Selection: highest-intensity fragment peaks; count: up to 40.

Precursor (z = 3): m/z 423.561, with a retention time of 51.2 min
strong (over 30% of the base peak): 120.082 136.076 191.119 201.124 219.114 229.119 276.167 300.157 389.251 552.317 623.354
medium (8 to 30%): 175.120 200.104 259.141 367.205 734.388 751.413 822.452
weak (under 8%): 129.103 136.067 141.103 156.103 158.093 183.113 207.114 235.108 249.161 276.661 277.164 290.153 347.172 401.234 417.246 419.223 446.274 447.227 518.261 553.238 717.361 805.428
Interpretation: DLAFAQAYLTR (confidence 99%)
Elemental formula: C58H89N15O17
Theoretical neutral mass: 1267.6561 Da
Explained intensity: 94%
Bond coverage: 9 of 10
Organism: Homo sapiens
Precursor neutral mass: 1267.661 Da
Stretches of unproven order: D1-L2
Assignments: 201.12 is a_2+ | 389.25 is y_3+ | 552.32 is y_4+ | 623.35 is y_5+ | 136.08 is imm Y | 191.12 is int AF-CO | 300.16 is b_3+ | 229.12 is b_2+ | 120.08 is imm F | 219.11 is int AF | 276.17 is y_2+ | 822.45 is y_7+ | 175.12 is y_1+ | 751.41 is y_6+ | 734.39 is y_6-NH3+ | 259.14 is y_2-NH3+ | 200.10 is int AQ | 367.21 is y_6-H2O++ | 518.26 is b_5+ | 207.11 is int AY-CO | 447.23 is b_4+ | 805.43 is y_7-NH3+ | 717.36 is b_7+ | 158.09 is y_1-NH3+ | 290.15 is int AFA | 276.66 is y_4++ | 347.17 is int FAQ | 235.11 is int AY

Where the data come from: Material from Homo sapiens was analysed. Digestion was done with trypsin. Fragmentation = HCD.